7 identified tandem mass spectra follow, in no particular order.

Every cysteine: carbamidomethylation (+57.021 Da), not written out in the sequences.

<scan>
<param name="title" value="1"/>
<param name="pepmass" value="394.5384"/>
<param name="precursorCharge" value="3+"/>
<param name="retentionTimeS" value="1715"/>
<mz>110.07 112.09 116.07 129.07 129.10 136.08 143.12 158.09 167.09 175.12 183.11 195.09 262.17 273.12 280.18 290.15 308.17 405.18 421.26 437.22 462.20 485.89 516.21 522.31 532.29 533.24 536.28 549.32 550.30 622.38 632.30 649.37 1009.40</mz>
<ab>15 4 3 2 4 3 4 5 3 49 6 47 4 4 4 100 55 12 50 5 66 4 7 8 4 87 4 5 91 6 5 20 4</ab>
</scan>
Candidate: HGILQ[Deamidated]VAGDDR (0.99)
Modified residues: deamidation on Q5; Chemical formula: C49H80N16O18; Share of listed intensity explained: 93%
Marked peaks:
mz,ion
175.12,y1 +R
290.15,y2 +D
405.18,y3 +D
462.20,y4 +G
533.24,y5 +A
632.30,y6 +V
195.09,b2 +HG
308.17,b3 +I
421.26,b4 +L
550.30,b5 +Q[Deamidated]
649.37,b6 +V
158.09,y1-NH3
273.12,y2-NH3
516.21,y5-NH3
532.29,b5-H2O
167.09,a2
280.18,a3
522.31,a5
129.07,int. AG
110.07,imm H
112.09,imm R-NH3

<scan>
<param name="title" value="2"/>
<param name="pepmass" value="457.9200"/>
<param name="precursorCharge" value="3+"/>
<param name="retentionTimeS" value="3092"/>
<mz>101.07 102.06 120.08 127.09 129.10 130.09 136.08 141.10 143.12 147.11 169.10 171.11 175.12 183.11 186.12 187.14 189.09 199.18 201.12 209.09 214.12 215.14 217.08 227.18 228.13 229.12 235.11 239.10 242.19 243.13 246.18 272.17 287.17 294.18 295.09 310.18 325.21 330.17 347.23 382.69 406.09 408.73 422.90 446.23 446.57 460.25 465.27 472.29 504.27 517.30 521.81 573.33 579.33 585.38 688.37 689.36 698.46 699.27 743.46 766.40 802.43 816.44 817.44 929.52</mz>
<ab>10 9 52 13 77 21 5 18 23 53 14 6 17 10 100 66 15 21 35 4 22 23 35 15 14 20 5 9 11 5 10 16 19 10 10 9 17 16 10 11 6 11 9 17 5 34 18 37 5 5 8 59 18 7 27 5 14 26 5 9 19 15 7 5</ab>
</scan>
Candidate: NVDILKDPETVK via the M+1 peak (0.85) or another sequence or form (0.15)
Modified residues: none; Chemical formula: C60H103N15O21; Share of listed intensity explained: 38%
Marked peaks:
mz,ion
147.11,y1 +K
246.18,y2 +V
347.23,y3 +T
573.33,y5 +PE
287.17,y5++
816.44,y7 +KD
408.73,y7++
465.27,y8++ +L
521.81,y9++ +I
579.33,y10++ +D
214.12,b2 +NV
129.10,y1-H2O
130.09,y1-NH3
186.12,a2
330.17,int. ETV
102.06,imm E

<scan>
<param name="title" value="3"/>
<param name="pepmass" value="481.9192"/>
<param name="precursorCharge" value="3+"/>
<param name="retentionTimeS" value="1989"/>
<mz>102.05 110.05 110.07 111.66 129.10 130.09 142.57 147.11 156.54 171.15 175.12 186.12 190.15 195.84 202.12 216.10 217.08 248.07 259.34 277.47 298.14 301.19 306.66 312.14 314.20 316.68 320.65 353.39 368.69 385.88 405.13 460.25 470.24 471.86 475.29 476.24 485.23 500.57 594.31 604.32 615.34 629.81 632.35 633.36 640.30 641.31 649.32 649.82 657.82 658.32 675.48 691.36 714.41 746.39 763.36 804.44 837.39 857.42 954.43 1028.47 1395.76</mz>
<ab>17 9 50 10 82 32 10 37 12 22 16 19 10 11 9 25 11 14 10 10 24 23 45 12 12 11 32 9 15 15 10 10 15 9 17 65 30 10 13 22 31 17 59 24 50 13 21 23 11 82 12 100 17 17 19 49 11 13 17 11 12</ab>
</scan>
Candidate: KGTESHLSELNTK (0.99)
Modified residues: none; Chemical formula: C60H102N18O23; Share of listed intensity explained: 57%
Marked peaks:
mz,ion
147.11,y1 +K
475.29,y4 +LNT
604.32,y5 +E
691.36,y6 +S
804.44,y7 +L
629.81,y11++
658.32,y12++ +G
186.12,b2 +KG
640.30,b6
320.65,b6++
485.23,b9++ +LSE
649.32,b12++ +LNT
129.10,y1-H2O
130.09,y1-NH3
649.82,y12-NH3++
312.14,b6-NH3++
368.69,b7-NH3++
476.24,prec-NH3+++
216.10,int. NT
217.08,int. ES
102.05,imm E
110.07,imm H

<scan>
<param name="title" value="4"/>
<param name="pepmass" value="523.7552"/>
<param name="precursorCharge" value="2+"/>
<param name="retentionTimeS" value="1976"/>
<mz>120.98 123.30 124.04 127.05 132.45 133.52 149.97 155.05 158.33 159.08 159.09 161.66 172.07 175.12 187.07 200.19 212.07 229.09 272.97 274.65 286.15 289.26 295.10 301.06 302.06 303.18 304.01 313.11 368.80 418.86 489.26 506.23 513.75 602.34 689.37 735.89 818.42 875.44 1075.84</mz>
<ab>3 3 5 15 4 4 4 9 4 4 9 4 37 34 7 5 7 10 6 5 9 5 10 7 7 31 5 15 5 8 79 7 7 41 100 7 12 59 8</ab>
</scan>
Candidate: GNGESLWQR (0.99)
Modified residues: none; Chemical formula: C44H67N15O15; Share of listed intensity explained: 74%
Marked peaks:
mz,ion
175.12,y1 +R
303.18,y2 +Q
489.26,y3 +W
602.34,y4 +L
689.37,y5 +S
818.42,y6 +E
875.44,y7 +G
172.07,b2 +GN
229.09,b3 +G
286.15,y2-NH3
155.05,b2-NH3
212.07,b3-NH3
159.08,int. GE-CO
187.07,int. GE
159.09,imm W

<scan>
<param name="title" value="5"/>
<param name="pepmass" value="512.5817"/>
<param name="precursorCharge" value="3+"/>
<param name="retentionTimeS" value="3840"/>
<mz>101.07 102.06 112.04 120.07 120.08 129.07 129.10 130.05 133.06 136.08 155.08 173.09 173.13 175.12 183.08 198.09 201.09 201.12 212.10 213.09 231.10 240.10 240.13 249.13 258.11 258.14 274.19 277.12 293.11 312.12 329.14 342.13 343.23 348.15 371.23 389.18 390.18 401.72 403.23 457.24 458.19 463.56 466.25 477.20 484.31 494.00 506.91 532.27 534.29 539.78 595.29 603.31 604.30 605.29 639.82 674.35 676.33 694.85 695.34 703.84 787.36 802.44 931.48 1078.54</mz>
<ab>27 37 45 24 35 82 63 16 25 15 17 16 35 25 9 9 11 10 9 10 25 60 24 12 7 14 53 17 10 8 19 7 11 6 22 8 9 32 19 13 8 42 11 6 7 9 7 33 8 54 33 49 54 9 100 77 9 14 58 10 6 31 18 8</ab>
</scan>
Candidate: [Acetyl]-SQAEFEKAAEEVR (0.99)
Modified residues: acetylation on the N-terminus; Chemical formula: C65H102N18O25; Share of listed intensity explained: 65%
Marked peaks:
mz,ion
175.12,y1 +R
274.19,y2 +V
403.23,y3 +E
532.27,y4 +E
603.31,y5 +A
674.35,y6 +A
802.44,y7 +K
401.72,y7++
931.48,y8 +E
466.25,y8++
1078.54,y9 +F
539.78,y9++
604.30,y10++ +E
639.82,y11++ +A
703.84,y12++ +Q
130.05,b1 +[Acetyl]-S
258.11,b2 +Q
329.14,b3 +A
458.19,b4 +E
457.24,y8-H2O++
595.29,y10-H2O++
694.85,y12-H2O++
695.34,y12-NH3++
240.10,b2-H2O
312.12,b3-NH3
102.06,a1
173.09,int. AE-CO
183.08,int. AE-H2O
201.09,int. AE
240.13,int. EK-H2O
258.14,int. EK
277.12,int. EF
348.15,int. AEF
477.20,int. AEFE
101.07,imm Q
120.08,imm F

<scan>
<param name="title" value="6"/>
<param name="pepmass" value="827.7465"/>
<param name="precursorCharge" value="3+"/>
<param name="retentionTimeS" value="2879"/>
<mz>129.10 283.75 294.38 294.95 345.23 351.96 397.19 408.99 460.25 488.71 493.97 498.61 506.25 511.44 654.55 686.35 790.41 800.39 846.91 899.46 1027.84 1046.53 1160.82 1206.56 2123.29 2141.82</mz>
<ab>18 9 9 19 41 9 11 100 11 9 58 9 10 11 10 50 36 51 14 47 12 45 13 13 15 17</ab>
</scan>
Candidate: LRYEIDTGEETKFVNPEDVAR (0.90)
Modified residues: none; Chemical formula: C108H169N29O38; Share of listed intensity explained: 45%
Marked peaks:
mz,ion
345.23,y3 +VAR
460.25,y4 +D
686.35,y6 +PE
800.39,y7 +N
899.46,y8 +V
1046.53,y9 +F
790.41,b6
1206.56,b10

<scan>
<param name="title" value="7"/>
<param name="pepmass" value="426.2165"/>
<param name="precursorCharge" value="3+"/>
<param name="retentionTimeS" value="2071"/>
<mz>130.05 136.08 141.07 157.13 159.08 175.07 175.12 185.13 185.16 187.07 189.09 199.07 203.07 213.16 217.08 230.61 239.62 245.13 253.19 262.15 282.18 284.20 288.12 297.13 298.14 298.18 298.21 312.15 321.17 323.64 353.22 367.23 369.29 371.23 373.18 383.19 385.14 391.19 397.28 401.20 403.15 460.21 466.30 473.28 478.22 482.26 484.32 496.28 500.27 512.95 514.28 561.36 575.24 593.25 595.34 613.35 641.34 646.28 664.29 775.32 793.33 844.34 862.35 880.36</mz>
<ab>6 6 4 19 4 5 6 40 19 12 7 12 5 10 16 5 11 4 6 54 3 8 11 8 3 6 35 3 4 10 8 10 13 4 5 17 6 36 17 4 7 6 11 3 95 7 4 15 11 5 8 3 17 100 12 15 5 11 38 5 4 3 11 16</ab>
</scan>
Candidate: IALVSEADSESR (0.99)
Modified residues: none; Chemical formula: C52H89N15O22; Share of listed intensity explained: 83%
Marked peaks:
mz,ion
175.12,y1 +R
262.15,y2 +S
391.19,y3 +E
478.22,y4 +S
239.62,y4++
593.25,y5 +D
297.13,y5++
664.29,y6 +A
793.33,y7 +E
880.36,y8 +S
185.13,b2 +IA
298.21,b3 +L
397.28,b4 +V
613.35,b6 +SE
245.13,y2-NH3
373.18,y3-H2O
460.21,y4-H2O
230.61,y4-H2O++
575.24,y5-H2O
288.12,y5-H2O++
646.28,y6-H2O
323.64,y6-H2O++
775.32,y7-H2O
862.35,y8-H2O
466.30,b5-H2O
595.34,b6-H2O
157.13,a2
369.29,a4
159.08,int. AD-CO
175.07,int. DS-CO
185.16,int. LV-CO
187.07,int. AD
189.09,int. SE-CO
199.07,int. SE-H2O
203.07,int. DS
213.16,int. LV
217.08,int. SE
284.20,int. ALV
371.23,int. ALVS
403.15,int. SEAD

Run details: This one is from Homo sapiens. The digestion used trypsin. Spectra were acquired by HCD fragmentation.